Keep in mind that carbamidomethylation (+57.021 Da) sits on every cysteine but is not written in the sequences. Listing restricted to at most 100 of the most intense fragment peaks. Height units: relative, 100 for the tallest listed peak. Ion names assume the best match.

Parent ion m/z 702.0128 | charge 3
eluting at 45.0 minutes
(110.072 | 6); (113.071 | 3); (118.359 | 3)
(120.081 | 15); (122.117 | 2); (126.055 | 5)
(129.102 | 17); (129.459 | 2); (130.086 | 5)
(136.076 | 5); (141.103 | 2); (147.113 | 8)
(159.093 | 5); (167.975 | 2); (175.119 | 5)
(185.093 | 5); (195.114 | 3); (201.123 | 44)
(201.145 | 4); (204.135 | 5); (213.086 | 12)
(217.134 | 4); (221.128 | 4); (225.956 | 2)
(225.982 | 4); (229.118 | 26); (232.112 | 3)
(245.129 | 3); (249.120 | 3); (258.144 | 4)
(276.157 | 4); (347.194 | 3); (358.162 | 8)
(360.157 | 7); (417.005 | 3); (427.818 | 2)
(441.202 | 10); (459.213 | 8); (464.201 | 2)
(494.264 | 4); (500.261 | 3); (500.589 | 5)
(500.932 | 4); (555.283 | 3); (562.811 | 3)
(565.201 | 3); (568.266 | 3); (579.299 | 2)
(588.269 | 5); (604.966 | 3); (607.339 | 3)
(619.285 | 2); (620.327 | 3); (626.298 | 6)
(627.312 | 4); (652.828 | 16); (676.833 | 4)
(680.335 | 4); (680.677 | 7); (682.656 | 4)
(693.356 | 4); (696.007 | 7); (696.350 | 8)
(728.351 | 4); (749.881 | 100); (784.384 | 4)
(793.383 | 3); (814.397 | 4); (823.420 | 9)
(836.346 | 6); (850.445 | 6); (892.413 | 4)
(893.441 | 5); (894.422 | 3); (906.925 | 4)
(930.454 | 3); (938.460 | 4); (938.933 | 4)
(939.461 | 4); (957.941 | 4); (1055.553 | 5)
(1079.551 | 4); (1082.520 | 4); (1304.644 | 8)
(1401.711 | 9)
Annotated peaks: 147.113 (y1 +K), 276.157 (y2 +E), 347.194 (y3 +A), 494.264 (y4 +F), 607.339 (y5 +L), 1079.551 (y9), 1304.644 (y11 +PQ), 652.828 (y11++), 1401.711 (y12 +P), 749.881 (y13++ +P), 823.420 (y14++ +F), 938.460 (y16++ +ET), 229.118 (b2 +DL), 358.162 (b3 +E), 459.213 (b4 +T), 129.102 (y1-H2O), 130.086 (y1-NH3), 258.144 (y2-H2O), 441.202 (b4-H2O), 588.269 (b5-H2O), 201.123 (a2), 696.007 (precursor-H2O+++), 696.350 (precursor-NH3+++), 195.114 (internal-PP), 217.134 (internal-FP-CO), 245.129 (internal-FP), 680.335 (internal-PPQNDK), 120.081 (immonium F)
What it could be: {"DLETFPPPQNDKDLFAEK": 0.99}
Modifications: none
Mass error: +0.2 ppm
Intensity explained: 60%
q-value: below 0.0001
Stretches of unproven order: D1-L2, P8-Q9, N10-D13

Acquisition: This one is from Scophthalmus maximus. Conditions of this sample: material: liver lipid droplets; time: 48 hours post-injection; treatment: PBS injection (control). The digestion used trypsin. The instrument was Q Exactive HF, and the fragmentation method was HCD.